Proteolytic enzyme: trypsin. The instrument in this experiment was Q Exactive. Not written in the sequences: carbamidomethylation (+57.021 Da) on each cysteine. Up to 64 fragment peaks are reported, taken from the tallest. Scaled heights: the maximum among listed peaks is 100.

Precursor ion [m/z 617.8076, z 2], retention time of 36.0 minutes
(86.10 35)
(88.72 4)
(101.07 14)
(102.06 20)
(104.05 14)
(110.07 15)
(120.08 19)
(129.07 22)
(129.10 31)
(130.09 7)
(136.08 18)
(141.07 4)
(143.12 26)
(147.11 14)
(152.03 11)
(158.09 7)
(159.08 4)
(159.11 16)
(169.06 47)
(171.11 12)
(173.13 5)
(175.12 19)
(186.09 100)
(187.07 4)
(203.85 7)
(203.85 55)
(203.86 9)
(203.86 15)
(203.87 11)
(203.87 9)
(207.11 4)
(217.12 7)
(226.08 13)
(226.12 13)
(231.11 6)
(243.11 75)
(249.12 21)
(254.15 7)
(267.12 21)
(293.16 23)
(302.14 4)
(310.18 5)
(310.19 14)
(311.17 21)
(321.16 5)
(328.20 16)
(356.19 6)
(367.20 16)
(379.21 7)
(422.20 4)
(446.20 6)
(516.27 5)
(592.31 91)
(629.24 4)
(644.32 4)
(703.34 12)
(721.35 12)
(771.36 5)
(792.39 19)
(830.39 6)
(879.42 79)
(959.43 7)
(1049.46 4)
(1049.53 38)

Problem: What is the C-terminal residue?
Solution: K, that is, lysine.

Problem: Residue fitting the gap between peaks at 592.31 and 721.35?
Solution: Peak-to-peak difference 129.04; matches glutamate (E), residue mass 129.04.

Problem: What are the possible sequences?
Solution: GQGISAEPQGYK
Conf.: very high
Competing matches: none close

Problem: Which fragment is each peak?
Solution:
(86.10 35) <imm L/I>
(88.72 4) <none>
(101.07 14) <imm Q>
(102.06 20) <imm E>
(104.05 14) <none>
(110.07 15) <none>
(120.08 19) <none>
(129.07 22) <none>
(129.10 31) <y1-H2O>
(130.09 7) <y1-NH3>
(136.08 18) <imm Y>
(141.07 4) <int. SA-H2O>
(143.12 26) <int. GI-CO>
(147.11 14) <y1>
(152.03 11) <none>
(158.09 7) <a2>
(159.08 4) <int. SA>
(159.11 16) <none>
(169.06 47) <b2-NH3>
(171.11 12) <int. GI>
(173.13 5) <none>
(175.12 19) <none>
(186.09 100) <b2>
(187.07 4) <none>
(203.85 7) <none>
(203.85 55) <none>
(203.86 9) <none>
(203.86 15) <none>
(203.87 11) <none>
(203.87 9) <none>
(207.11 4) <none>
(217.12 7) <none>
(226.08 13) <b3-NH3>
(226.12 13) <int. PQ>
(231.11 6) <none>
(243.11 75) <b3>
(249.12 21) <none>
(254.15 7) <none>
(267.12 21) <none>
(293.16 23) <none>
(302.14 4) <none>
(310.18 5) <y2>
(310.19 14) <none>
(311.17 21) <none>
(321.16 5) <none>
(328.20 16) <a4>
(356.19 6) <b4>
(367.20 16) <y3>
(379.21 7) <none>
(422.20 4) <none>
(446.20 6) <int. PQGY>
(516.27 5) <none>
(592.31 91) <y5>
(629.24 4) <none>
(644.32 4) <none>
(703.34 12) <y6-H2O>
(721.35 12) <y6>
(771.36 5) <none>
(792.39 19) <y7>
(830.39 6) <none>
(879.42 79) <y8>
(959.43 7) <none>
(1049.46 4) <none>
(1049.53 38) <y10>

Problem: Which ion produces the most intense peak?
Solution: That peak, m/z 186.09, is b2: the first 2 residues (GQ), charge 1+.

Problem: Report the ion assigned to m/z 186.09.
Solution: It is b2 at m/z 186.09: the first 2 residues (GQ), charge 1+.